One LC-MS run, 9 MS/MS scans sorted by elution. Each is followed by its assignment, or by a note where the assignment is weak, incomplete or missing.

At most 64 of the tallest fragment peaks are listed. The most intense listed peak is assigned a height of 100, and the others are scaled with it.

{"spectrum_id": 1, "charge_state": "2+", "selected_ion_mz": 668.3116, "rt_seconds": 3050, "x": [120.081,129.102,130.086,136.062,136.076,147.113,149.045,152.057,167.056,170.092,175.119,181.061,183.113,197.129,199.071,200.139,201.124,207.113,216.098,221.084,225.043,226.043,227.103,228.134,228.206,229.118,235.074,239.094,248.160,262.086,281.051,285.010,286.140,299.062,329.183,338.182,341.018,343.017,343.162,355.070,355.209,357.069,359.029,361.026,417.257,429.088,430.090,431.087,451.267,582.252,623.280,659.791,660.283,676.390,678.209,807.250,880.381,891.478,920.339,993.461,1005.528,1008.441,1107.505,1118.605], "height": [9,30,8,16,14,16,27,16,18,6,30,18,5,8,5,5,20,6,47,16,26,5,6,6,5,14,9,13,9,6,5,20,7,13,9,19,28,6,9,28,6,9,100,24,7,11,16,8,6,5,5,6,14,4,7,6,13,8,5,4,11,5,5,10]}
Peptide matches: {"VENLEQDNGW(kyn)K": "unlikely"}
Labelled peaks: [(147.113, "y1+"), (623.280, "y5+"), (880.381, "y7+"), (993.461, "y8+"), (1107.505, "y9+"), (229.118, "b2+"), (343.162, "b3+"), (129.102, "y1-H2O+"), (130.086, "y1-NH3+"), (201.124, "a2+")]

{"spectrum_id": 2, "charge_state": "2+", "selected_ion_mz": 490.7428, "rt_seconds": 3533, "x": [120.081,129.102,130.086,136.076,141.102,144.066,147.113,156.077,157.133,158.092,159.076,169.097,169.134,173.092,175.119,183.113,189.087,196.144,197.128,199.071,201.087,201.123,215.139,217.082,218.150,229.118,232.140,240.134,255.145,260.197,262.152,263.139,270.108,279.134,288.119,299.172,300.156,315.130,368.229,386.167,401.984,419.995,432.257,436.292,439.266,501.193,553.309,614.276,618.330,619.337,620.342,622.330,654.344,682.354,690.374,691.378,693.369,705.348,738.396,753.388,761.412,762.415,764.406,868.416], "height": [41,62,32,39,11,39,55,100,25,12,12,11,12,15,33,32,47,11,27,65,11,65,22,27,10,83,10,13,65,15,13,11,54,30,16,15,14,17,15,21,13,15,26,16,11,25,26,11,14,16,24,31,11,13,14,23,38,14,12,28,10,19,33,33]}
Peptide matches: {"DTAAW(kyn)TVGR": "probable"}
Elemental formula: C41H65N13O15 | Monoisotopic mass: 979.4723 Da | Taxon: Homo sapiens | Residues whose order the peaks leave open: D1-T2, T6-V7
Labelled peaks: [(175.119, "y1+"), (232.140, "y2+"), (432.257, "y4+"), (622.330, "y5+"), (693.369, "y6+"), (764.406, "y7+"), (217.082, "b2+"), (288.119, "b3+"), (158.092, "y1-NH3+"), (199.071, "b2-H2O+"), (270.108, "b3-H2O+"), (189.087, "a2+")]

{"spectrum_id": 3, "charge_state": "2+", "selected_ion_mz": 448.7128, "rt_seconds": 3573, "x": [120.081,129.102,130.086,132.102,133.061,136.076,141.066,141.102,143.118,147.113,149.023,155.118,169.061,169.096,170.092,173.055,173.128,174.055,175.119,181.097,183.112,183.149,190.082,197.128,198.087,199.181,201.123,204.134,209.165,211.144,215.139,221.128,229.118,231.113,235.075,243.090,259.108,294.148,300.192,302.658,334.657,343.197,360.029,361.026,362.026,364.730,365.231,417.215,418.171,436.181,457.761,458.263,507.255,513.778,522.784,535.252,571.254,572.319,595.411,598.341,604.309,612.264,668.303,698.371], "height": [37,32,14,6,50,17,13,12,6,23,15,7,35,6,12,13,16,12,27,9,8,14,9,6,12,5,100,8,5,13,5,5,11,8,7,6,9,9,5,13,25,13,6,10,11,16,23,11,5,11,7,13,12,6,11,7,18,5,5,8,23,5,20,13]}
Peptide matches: {"DLPSW(kyn)M(ox)K": "probable"}
Elemental formula: C39H61N9O13S | Monoisotopic mass: 895.4110 Da | Taxon: Homo sapiens | Residues whose order the peaks leave open: D1-L2, S4-W5
Labelled peaks: [(147.113, "y1+"), (294.148, "y2+"), (571.254, "y4+"), (668.303, "y5+"), (334.657, "y5++"), (229.118, "b2+"), (129.102, "y1-H2O+"), (130.086, "y1-NH3+"), (507.255, "y4-CH4SO+"), (604.309, "y5-CH4SO+"), (302.658, "y5-CH4SO++"), (201.123, "a2+")]

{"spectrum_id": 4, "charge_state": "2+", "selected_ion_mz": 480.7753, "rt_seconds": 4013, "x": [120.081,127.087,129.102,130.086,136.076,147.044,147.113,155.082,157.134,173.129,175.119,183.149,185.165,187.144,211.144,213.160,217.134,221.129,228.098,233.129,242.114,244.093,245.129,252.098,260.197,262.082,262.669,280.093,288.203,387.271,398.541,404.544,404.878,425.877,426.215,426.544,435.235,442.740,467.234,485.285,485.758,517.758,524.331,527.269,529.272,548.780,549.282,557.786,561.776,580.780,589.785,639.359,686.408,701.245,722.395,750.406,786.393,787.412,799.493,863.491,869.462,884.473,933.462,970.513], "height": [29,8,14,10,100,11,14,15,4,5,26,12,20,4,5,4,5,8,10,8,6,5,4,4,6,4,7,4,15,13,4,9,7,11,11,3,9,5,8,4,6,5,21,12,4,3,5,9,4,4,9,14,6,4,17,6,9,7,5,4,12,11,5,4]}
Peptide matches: {"PLM(ox)TELLK": "likely"}
Labelled peaks: [(147.113, "y1+"), (260.197, "y2+"), (750.406, "y6+"), (863.491, "y7+"), (211.144, "b2+"), (129.102, "y1-H2O+"), (130.086, "y1-NH3+"), (686.408, "y6-CH4SO+"), (799.493, "y7-CH4SO+"), (183.149, "a2+")]

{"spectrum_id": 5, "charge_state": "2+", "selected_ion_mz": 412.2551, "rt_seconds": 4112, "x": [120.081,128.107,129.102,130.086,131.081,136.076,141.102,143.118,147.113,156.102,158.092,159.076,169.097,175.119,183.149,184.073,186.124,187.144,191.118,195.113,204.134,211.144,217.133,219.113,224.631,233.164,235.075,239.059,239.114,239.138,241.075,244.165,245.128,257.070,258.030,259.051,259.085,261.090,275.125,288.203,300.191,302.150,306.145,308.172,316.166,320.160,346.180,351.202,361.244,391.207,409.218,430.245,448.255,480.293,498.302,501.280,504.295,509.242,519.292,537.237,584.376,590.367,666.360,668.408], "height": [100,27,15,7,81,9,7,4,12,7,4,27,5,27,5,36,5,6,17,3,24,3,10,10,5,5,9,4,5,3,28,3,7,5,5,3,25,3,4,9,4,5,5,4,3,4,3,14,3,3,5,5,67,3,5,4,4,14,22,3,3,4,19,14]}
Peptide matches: {"(ac)-LGIHTIK": "unlikely"}
Labelled peaks: [(147.113, "y1+"), (361.244, "y3+"), (498.302, "y4+"), (668.408, "y6+"), (156.102, "b1+"), (129.102, "y1-H2O+"), (130.086, "y1-NH3+"), (480.293, "y4-H2O+"), (195.113, "b2-H2O+"), (128.107, "a1+")]

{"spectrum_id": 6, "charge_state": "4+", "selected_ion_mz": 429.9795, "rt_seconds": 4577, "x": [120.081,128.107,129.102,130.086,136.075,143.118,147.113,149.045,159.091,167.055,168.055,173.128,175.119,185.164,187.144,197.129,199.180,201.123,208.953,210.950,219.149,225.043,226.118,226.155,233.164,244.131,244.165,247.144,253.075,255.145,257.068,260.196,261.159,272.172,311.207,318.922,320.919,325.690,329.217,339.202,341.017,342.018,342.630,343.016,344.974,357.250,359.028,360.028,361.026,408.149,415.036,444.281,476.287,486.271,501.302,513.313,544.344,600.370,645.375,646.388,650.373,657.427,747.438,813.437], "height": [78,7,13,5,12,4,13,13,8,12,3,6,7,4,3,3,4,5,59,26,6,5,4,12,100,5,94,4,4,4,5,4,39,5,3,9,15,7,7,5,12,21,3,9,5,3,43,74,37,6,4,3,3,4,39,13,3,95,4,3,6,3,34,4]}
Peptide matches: {"PLHEQLWYHGAIPR": "possible"}
Labelled peaks: [(175.119, "y1+"), (272.172, "y2+"), (513.313, "y5+"), (650.373, "y6+"), (325.690, "y6++"), (813.437, "y7+"), (255.145, "y2-NH3+"), (136.075, "imm. Y"), (159.091, "imm. W")]

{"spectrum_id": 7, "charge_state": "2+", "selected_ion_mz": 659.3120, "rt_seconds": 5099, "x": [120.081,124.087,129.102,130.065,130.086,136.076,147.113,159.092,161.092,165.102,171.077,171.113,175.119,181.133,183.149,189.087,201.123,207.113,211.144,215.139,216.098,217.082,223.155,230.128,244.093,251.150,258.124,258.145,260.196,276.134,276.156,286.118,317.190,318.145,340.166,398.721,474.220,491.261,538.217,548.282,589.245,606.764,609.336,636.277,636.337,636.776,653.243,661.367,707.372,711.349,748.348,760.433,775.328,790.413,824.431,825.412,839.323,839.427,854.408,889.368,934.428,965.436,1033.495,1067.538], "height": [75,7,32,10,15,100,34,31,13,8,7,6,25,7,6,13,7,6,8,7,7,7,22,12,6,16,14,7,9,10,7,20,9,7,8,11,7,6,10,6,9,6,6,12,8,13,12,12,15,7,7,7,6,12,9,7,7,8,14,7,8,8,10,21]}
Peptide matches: {"TSFQM(ox)AGEW(kyn)LK": "probable"}
Elemental formula: C58H88N14O19S | Monoisotopic mass: 1316.6071 Da | Taxon: Homo sapiens | Residues whose order the peaks leave open: T1-S2, F3-Q4, G7-W9
Labelled peaks: [(147.113, "y1+"), (260.196, "y2+"), (636.337, "y5+"), (707.372, "y6+"), (854.408, "y7+"), (189.087, "b2+"), (129.102, "y1-H2O+"), (130.086, "y1-NH3+"), (790.413, "y7-CH4SO+"), (965.436, "y8-NH3+"), (171.077, "b2-H2O+"), (318.145, "b3-H2O+"), (161.092, "a2+"), (120.081, "imm. F"), (159.092, "imm. W")]

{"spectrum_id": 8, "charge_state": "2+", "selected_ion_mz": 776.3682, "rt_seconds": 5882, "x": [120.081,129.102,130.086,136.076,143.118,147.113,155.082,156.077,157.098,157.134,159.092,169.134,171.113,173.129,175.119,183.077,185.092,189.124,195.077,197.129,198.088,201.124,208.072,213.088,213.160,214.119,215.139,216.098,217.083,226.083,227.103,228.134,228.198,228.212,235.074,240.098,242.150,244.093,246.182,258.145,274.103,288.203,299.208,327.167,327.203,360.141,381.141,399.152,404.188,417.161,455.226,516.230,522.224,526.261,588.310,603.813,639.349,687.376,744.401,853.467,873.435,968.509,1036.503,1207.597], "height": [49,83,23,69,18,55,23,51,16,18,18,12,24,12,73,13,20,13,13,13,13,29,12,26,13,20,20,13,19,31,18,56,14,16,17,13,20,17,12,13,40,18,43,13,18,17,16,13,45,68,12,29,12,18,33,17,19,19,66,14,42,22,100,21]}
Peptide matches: {"(ac)-TTDGVYEGVAIGGDR": "probable"}
Elemental formula: C65H102N18O26 | Monoisotopic mass: 1550.7213 Da | Taxon: Homo sapiens | Residues whose order the peaks leave open: T1-D3, A10-I11, G12-D14
Labelled peaks: [(175.119, "y1+"), (404.188, "y4+"), (588.310, "y6+"), (687.376, "y7+"), (744.401, "y8+"), (873.435, "y9+"), (1036.503, "y10+"), (360.141, "b3+"), (417.161, "b4+"), (516.230, "b5+"), (227.103, "b2-H2O+"), (399.152, "b4-H2O+"), (228.134, "int. GVA"), (242.150, "int. AIG"), (274.103, "int. TDG"), (136.076, "imm. Y")]

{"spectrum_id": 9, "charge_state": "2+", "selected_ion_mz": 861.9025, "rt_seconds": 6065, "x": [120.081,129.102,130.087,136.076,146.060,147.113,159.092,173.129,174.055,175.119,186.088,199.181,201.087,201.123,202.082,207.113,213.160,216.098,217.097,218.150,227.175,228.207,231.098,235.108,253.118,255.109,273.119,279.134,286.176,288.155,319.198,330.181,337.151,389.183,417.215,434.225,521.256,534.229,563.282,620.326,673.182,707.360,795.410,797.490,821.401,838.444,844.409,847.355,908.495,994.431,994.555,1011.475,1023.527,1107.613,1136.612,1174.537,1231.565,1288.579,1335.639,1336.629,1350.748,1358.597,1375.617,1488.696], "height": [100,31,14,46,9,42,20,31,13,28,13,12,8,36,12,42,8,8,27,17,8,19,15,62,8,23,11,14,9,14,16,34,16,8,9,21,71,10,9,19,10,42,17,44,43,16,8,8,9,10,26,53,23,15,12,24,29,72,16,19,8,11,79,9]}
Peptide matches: {"FSLSGGYW(kyn)NSVSDTAK": "probable"}
Elemental formula: C76H111N19O27 | Monoisotopic mass: 1721.7897 Da | Taxon: Homo sapiens | Residues whose order the peaks leave open: F1-S2
Labelled peaks: [(147.113, "y1+"), (218.150, "y2+"), (319.198, "y3+"), (434.225, "y4+"), (521.256, "y5+"), (620.326, "y6+"), (707.360, "y7+"), (821.401, "y8+"), (1011.475, "y9+"), (1174.537, "y10+"), (1231.565, "y11+"), (1288.579, "y12+"), (1375.617, "y13+"), (1488.696, "y14+"), (235.108, "b2+"), (129.102, "y1-H2O+"), (130.087, "y1-NH3+"), (201.123, "y2-NH3+"), (1358.597, "y13-NH3+"), (217.097, "b2-H2O+"), (330.181, "b3-H2O+"), (417.215, "b4-H2O+"), (207.113, "a2+"), (202.082, "int. NS"), (288.155, "int. SLS"), (120.081, "imm. F"), (136.076, "imm. Y"), (159.092, "imm. W")]

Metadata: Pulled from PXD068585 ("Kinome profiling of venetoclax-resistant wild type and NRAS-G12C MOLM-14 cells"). This one is from Homo sapiens. Sample details: strain: MOLM-14; material: cells; genotype: NRAS G12C; extract: multiplexed kinase inhibitor bead enrichment. Cleaved with trypsin. The peptide ions were fragmented by HCD; the mass spectrometer was Q Exactive HF.